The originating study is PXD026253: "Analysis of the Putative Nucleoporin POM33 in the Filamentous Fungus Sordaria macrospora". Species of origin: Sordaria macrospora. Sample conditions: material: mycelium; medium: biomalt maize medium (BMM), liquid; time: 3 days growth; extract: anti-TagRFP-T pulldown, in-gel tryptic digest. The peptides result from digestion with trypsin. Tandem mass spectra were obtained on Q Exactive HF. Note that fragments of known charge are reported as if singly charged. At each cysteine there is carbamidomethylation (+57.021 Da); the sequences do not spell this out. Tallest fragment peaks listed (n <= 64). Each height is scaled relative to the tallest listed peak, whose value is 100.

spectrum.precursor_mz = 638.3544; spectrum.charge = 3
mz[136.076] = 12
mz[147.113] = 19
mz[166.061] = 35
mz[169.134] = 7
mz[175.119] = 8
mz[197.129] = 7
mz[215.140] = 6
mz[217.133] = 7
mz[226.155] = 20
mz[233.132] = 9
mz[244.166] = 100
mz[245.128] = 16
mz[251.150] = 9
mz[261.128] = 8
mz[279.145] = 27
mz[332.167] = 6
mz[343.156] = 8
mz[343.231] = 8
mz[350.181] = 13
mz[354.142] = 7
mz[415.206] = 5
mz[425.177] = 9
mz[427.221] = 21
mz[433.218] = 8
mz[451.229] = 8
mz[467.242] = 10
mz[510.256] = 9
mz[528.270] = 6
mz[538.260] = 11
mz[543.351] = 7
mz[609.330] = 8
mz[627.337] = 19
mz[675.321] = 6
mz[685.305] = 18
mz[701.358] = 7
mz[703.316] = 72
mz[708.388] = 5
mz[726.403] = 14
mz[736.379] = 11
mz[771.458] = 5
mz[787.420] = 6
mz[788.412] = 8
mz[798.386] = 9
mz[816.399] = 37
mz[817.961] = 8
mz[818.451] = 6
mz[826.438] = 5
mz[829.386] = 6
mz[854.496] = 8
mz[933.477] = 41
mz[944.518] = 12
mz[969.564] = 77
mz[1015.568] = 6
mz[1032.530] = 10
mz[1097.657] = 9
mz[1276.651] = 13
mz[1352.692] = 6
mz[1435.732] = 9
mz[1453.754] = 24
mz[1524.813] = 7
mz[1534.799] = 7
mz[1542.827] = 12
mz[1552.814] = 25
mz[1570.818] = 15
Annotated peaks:
y1 147.113
b1 166.061
int VP-CO 169.134
int VP 197.129
int TL 215.140
y2-H2O 226.155
y2 244.166
a2 251.150
b2 279.145
b3-H2O 332.167
b6-H2O^2 343.156
y3 343.231
b3 350.181
int THD 354.142
int ATHD 425.177
int PTLD 427.221
b4-H2O 433.218
b4 451.229
int PTLDT 528.270
y5 543.351
int PTLDTV 627.337
a6 675.321
b6-H2O 685.305
b6 703.316
b13^2 736.379
y7 771.458
b7-H2O 798.386
b7 816.399
y15^2 817.961
b15-H2O^2 826.438
y8-H2O 854.496
y9 969.564
y10 1097.657
b12-H2O 1352.692
b13-H2O 1453.754
a14 1542.827
b14-H2O 1552.814
b14 1570.818
Candidates, best first: {"[Formyl]-HLATHDIKPTLDTVVPK": "90%"}
Modified residues: formylation on the N-terminus
Formula: C86H141N23O26
Share of listed intensity explained: 73%
Backbone bonds with an ion: 13 of 16
Order not fixed by the main ion series: H5-D6, P9-T10, L11-D12